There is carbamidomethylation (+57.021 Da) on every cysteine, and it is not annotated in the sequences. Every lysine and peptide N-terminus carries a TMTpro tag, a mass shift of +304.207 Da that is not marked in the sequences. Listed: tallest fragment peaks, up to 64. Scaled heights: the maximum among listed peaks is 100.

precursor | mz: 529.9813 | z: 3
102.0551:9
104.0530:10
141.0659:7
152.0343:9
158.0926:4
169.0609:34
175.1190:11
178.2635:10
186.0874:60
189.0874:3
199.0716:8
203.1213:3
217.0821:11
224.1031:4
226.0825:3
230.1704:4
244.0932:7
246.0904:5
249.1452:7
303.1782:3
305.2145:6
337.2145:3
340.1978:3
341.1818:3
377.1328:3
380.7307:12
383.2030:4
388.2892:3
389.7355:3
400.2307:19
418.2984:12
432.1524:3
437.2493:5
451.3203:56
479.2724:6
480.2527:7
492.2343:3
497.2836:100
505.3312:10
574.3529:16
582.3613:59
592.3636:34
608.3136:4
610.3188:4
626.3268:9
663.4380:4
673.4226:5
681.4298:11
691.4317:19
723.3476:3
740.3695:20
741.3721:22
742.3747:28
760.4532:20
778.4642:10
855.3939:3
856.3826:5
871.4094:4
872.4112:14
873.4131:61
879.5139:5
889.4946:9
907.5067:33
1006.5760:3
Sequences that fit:
1. ISSVSEVMK, high
Molecular formula: C57[13C]14H124N12[15N]4O21S
Theoretical neutral mass: 1586.9199 Da
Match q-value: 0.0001
Protein: MICOS complex subunit Mic60 (Immt, Q8CAQ8)
Position in protein: 111-119
Species: Mus musculus
Measured neutral mass: 1586.922 Da
Order not fixed by the main ion series: none
Annotated peaks:
102.0551 → Imm-E
104.0530 → Imm-M
305.2145 → cleaved tag
418.2984 → b1
451.3203 → y1
505.3312 → b2
574.3529 → b3-18
582.3613 → y2
592.3636 → b3
663.4380 → a4
673.4226 → b4-18
681.4298 → y3
691.4317 → b4
760.4532 → b5-18
778.4642 → b5
879.5139 → a6
889.4946 → b6-18
907.5067 → b6
1006.5760 → b7

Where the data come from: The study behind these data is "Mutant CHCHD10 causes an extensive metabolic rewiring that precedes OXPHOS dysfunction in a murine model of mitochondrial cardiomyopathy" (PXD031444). Taxon: Mus musculus. The sample: material: heart. The digest was prepared with trypsin. MS2 spectra: HCD, acquired on Orbitrap Fusion Lumos.